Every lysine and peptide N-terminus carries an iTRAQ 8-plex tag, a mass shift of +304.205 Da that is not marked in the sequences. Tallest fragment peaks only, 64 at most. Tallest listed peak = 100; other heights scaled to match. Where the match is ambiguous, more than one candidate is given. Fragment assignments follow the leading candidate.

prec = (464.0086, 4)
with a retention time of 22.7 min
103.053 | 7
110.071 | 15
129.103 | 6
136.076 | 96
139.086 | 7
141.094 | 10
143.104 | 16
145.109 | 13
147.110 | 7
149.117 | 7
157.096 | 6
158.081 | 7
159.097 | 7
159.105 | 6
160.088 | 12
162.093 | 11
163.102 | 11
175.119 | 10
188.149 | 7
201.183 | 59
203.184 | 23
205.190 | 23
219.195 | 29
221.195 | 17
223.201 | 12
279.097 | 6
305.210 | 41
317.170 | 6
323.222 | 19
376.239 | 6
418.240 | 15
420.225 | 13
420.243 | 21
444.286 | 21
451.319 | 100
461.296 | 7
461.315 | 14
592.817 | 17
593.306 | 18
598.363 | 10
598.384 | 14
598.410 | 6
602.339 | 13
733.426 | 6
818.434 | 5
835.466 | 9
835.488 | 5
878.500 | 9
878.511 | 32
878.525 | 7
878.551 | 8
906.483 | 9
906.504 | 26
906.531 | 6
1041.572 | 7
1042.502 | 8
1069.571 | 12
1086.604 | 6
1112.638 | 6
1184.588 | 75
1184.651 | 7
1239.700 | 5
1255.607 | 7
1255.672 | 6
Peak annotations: 451.319 is y1+ | 598.384 is y2+ | 461.315 is b1+ | 835.466 is b5+ | 418.240 is b5++ | 906.504 is b6+ | 1069.571 is b7+ | 1184.588 is b8+ | 598.363 is b3-NH3+ | 818.434 is b5-NH3+ | 878.511 is a6+ | 1041.572 is a7+ | 136.076 is immonium Y | 305.210 is tag ion
Candidates:
1) RPGYGAYDAFK: almost certain
Theoretical neutral mass: 1852.0093 Da | Precursor mass error: -2.2 ppm | Share of listed intensity explained: 44% | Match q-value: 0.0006 | Stretches of unproven order: P2-G5

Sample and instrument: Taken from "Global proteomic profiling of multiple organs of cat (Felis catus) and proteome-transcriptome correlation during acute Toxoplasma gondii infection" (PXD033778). The origin of the sample is Felis catus. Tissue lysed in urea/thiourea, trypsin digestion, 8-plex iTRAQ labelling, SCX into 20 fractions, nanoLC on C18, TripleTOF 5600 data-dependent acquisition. Recorded for this sample: time: 7 days post-infection. Proteins were digested with trypsin. For these measurements the instrument was TripleTOF 5600.